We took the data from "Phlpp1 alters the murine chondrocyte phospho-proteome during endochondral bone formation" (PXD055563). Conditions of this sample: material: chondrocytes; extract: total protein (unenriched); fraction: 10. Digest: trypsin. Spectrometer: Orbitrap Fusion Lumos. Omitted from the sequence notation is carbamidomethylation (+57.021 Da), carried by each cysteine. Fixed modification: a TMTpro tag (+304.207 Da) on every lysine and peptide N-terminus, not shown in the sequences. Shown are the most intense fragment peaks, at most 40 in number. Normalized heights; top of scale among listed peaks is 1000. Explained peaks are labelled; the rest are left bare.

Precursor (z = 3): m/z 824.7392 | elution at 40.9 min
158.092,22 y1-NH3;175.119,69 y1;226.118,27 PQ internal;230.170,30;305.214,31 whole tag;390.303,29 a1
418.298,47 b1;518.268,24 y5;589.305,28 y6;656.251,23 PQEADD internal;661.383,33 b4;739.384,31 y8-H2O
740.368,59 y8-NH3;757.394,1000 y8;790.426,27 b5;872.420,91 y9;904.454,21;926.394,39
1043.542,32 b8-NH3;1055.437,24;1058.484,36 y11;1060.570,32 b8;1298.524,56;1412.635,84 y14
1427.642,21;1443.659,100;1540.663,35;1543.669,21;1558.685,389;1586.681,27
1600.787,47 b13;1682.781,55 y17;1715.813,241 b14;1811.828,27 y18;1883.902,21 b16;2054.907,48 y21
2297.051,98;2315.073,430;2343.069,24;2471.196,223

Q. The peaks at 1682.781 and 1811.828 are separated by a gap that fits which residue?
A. The gap equals 129.047 and corresponds to glutamate (E), which has a residue mass of 129.043.

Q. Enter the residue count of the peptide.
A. A total of 22 residues.

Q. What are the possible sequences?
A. IGGEEGGRPQEADDPAAGSQAR
Match probability: 99%